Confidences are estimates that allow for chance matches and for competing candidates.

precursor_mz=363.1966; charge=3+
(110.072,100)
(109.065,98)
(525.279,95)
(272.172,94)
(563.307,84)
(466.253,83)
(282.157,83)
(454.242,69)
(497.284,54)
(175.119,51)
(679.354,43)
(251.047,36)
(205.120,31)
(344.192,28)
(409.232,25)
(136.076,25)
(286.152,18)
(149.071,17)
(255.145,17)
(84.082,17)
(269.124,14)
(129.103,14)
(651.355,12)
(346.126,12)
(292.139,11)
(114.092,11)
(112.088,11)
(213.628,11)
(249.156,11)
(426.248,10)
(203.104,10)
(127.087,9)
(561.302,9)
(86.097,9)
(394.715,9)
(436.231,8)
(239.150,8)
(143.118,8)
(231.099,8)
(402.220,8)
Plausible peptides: {"ERPAAPGHPR": "99%"}
Mods: none
Theoretical neutral mass: 1086.5683 Da
Backbone bonds with an ion: 7 of 9
Protein match: Ubiquitin domain-containing protein 1 (UBTD1, Q9HAC8)
Measured neutral mass: 1086.568 Da
Fragment assignments: 175.12 y1 +R, 272.17 y2 +P, 409.23 y3 +H, 205.12 y3^2, 466.25 y4 +G, 563.31 y5 +P, 282.16 y5^2, 286.15 b2 +ER, 454.24 b4 +PA, 525.28 b5 +A, 679.35 b7 +PG, 255.15 y2-17, 269.12 b2-17, 436.23 b4-18, 426.25 a4, 497.28 a5, 651.36 a7, 292.14 internal PGH, 110.07 immonium H, 112.09 immonium R-17

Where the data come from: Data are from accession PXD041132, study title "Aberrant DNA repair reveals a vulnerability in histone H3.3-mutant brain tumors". The sample was taken from Homo sapiens. Sample conditions: strain: U2OS; material: cells (histone gel bands from total extract). Protease used: trypsin. Spectra were acquired by HCD fragmentation; the instrument was Q Exactive HF.